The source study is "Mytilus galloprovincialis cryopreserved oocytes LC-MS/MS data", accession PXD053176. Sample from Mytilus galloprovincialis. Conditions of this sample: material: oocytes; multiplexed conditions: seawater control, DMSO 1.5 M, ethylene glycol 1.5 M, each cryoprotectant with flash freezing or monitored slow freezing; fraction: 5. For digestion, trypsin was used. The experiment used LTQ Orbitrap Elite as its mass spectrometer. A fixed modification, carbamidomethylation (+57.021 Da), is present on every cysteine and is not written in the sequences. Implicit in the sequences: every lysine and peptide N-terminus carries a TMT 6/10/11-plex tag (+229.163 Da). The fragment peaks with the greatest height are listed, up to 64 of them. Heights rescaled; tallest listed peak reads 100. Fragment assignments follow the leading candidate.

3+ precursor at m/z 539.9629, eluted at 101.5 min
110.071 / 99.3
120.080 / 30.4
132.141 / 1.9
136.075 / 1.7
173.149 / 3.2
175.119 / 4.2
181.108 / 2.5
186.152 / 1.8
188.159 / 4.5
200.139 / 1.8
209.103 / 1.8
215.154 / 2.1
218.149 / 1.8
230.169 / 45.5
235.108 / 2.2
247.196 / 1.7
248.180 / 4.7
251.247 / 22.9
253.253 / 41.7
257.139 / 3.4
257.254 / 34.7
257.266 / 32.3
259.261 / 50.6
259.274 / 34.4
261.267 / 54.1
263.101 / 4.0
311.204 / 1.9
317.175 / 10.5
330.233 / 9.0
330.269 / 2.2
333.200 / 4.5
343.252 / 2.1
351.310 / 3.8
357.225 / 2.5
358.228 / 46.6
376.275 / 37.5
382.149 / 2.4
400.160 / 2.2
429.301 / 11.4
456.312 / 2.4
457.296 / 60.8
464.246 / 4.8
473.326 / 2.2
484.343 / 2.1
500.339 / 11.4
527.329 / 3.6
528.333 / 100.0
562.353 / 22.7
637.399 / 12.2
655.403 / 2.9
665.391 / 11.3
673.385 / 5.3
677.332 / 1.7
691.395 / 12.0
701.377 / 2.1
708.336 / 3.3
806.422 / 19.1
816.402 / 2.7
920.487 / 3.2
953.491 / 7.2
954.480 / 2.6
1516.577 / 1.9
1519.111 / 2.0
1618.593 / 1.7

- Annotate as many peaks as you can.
  528.333 [b3], 110.071 [imm(H)], 457.296 [b2], 358.228 [b1], 230.169 [intact tag], 376.275 [y1], 120.080 [imm(F)], 562.353 [y2], 806.422 [y4], 637.399 [a4], 691.395 [y3], 429.301 [a2], 500.339 [a3], 665.391 [b4], 330.233 [a1], 953.491 [y5], 673.385 [y3-H2O], 464.246 [b6^2], 333.200 [b4^2], 263.101 [internal FD], 181.108 [internal AH-CO], 235.108 [internal FD-CO], 400.160 [internal HFD], 209.103 [internal AH]

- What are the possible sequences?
  QVAHFDEWK
How sure: 0.99
Competing matches: nothing close

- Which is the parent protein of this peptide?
  Palmitoyltransferase (MGAL_10B002713, A0A8B6C6Y8), residues 351 to 359.